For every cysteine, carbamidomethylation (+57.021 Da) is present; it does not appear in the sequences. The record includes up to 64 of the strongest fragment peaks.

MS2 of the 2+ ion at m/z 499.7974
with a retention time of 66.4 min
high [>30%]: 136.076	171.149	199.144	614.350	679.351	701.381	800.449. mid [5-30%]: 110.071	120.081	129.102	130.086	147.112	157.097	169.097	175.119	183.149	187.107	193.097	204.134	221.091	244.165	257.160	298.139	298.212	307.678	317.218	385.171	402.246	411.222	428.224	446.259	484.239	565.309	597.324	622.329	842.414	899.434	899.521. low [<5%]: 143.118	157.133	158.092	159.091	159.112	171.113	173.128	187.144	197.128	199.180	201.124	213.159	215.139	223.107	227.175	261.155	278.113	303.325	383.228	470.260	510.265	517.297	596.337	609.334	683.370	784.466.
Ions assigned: y1 +K (147.11), y2 +G (204.13), y3 +I (317.22), y4 +E (446.26), y5 +A (517.30), y6 +P (614.35), y6++ (307.68), y7 +S (701.38), y8 +V (800.45), y9 +V (899.52), b2 +VV (199.14), b3 +V (298.21), y1-H2O (129.10), y1-NH3 (130.09), y2-NH3 (187.11), y6-H2O (596.34), y6-NH3 (597.32), y7-H2O (683.37), a2 (171.15), internal IG-CO (143.12), internal PA (169.10), internal IG (171.11), internal PAE (298.14), internal VVSP (383.23), internal SPAE (385.17), internal PAEI (411.22)
Likeliest peptide: VVVSPAEIGK, probability 0.99
Elemental formula: C45H79N11O14; Explained intensity: 58%; Bonds covered: 9 of 9; Measured neutral mass: 997.580 Da

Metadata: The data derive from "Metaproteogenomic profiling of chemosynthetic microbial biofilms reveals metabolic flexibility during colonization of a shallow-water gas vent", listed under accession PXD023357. The peptides result from digestion with trypsin.